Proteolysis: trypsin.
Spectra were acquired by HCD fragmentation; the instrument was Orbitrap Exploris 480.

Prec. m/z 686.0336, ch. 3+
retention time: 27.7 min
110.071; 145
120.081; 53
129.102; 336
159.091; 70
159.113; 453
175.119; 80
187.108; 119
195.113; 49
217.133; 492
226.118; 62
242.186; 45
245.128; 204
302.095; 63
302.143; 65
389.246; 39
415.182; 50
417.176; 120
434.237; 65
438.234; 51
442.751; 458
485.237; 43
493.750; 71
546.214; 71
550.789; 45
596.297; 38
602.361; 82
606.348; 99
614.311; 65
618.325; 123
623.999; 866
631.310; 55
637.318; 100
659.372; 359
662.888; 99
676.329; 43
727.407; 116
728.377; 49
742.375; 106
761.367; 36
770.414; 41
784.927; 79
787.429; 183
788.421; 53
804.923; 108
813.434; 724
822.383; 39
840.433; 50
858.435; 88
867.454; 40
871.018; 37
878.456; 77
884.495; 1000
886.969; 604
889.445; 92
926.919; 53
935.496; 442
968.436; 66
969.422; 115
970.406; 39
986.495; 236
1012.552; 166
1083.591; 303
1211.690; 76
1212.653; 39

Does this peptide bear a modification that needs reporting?
The answer is no.

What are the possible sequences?
SVPFGDELKAQPQGGGVTLR
Confidence in the match: 99%
Other contenders: none in contention

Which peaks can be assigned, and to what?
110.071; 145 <?>
120.081; 53 <Imm-F>
129.102; 336 <?>
159.091; 70 <?>
159.113; 453 <a2>
175.119; 80 <y1>
187.108; 119 <b2>
195.113; 49 <?>
217.133; 492 <int(PF-CO)>
226.118; 62 <int(QP)>
242.186; 45 <int(LK)>
245.128; 204 <int(PF)>
302.095; 63 <?>
302.143; 65 <?>
389.246; 39 <y3>
415.182; 50 <int(GDEL)>
417.176; 120 <int(PFGD)>
434.237; 65 <y9-NH3++>
438.234; 51 <?>
442.751; 458 <y9++>
485.237; 43 <?>
493.750; 71 <?>
546.214; 71 <?>
550.789; 45 <?>
596.297; 38 <?>
602.361; 82 <y6>
606.348; 99 <y12++>
614.311; 65 <?>
618.325; 123 <?>
623.999; 866 <y18+++>
631.310; 55 <?>
637.318; 100 <?>
659.372; 359 <?>
662.888; 99 <y13++>
676.329; 43 <?>
727.407; 116 <y14++>
728.377; 49 <?>
742.375; 106 <?>
761.367; 36 <?>
770.414; 41 <y8-NH3>
784.927; 79 <y15++>
787.429; 183 <?>
788.421; 53 <?>
804.923; 108 <y16-NH3++>
813.434; 724 <y16++>
822.383; 39 <?>
840.433; 50 <?>
858.435; 88 <?>
867.454; 40 <?>
871.018; 37 <?>
878.456; 77 <y17-NH3++>
884.495; 1000 <y9>
886.969; 604 <y17++>
889.445; 92 <?>
926.919; 53 <?>
935.496; 442 <y18++>
968.436; 66 <?>
969.422; 115 <?>
970.406; 39 <?>
986.495; 236 <?>
1012.552; 166 <y10>
1083.591; 303 <y11>
1211.690; 76 <y12>
1212.653; 39 <?>